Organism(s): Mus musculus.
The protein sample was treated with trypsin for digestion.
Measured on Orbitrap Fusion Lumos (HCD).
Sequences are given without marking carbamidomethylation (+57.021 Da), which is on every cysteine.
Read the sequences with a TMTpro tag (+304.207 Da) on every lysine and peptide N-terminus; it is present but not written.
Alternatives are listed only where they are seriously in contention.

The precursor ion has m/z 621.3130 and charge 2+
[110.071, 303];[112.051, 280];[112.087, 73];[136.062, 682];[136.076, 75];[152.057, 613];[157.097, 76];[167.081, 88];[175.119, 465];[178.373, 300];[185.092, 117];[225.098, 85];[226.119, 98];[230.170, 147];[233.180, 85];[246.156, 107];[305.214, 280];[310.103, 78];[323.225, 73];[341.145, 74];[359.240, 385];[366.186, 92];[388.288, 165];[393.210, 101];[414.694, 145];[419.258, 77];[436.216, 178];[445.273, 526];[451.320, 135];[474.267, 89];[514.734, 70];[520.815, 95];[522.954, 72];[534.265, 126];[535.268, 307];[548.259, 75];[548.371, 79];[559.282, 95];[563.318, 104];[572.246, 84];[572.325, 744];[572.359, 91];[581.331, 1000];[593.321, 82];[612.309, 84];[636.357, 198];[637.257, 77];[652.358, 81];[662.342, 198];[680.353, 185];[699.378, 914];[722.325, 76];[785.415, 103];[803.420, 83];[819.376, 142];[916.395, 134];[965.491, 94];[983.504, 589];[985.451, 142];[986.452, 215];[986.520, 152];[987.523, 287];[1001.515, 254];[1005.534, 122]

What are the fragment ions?
175.119 = y1 +R, 246.156 = y2 +A, 359.240 = y3 +L, 474.267 = y4 +D, 699.378 = y6 +PQ, 445.273 = b2-H3PO4, 785.415 = b5-H3PO4, 572.325 = precursor-H3PO4²⁺, 612.309 = precursor-H2O²⁺, 341.145 = internal PQD, 112.087 = Imm-R-NH3, 305.214 = intact tag

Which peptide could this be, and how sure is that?
GT(+79.97)PQDLAR - 0.99